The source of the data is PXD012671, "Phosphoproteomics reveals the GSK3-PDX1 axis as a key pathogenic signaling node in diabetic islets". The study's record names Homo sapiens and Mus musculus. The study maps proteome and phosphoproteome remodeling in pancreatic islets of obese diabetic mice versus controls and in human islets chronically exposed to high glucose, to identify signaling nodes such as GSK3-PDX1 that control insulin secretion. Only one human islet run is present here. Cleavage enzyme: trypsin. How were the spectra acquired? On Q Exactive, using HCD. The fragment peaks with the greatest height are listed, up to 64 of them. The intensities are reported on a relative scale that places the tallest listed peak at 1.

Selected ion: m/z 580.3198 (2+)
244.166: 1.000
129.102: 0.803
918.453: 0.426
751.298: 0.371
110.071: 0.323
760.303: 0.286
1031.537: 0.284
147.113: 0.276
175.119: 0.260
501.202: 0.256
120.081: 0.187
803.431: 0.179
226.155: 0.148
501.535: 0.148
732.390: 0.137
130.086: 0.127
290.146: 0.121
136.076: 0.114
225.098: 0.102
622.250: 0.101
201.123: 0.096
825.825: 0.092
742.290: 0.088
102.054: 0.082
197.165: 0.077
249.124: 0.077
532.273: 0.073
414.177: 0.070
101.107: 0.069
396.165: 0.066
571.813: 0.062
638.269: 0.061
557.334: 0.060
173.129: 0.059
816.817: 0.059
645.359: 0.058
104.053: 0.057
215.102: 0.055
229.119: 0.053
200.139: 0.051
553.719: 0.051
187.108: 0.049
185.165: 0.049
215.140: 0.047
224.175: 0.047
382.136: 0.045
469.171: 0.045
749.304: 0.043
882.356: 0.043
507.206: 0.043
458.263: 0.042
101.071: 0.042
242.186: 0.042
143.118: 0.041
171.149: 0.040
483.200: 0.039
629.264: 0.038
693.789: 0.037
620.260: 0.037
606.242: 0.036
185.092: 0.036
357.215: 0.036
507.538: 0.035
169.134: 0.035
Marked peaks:
175.119 → y1
290.146 → y2
532.273 → y4
645.359 → y5
732.390 → y6
803.431 → y7
918.453 → y8
1031.537 → y9
242.186 → b2
357.215 → b3
224.175 → b2-H2O
101.107 → a1
102.054 → immonium E
Candidates, best first:
* KLDASILEDR [confident]
Modified residues: none
Molecular formula: C49H86N14O18
Theoretical neutral mass: 1158.6245 Da
Bonds covered: 8 of 9
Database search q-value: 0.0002
Measured neutral mass: 1158.625 Da
Order taken from the database: L7-E8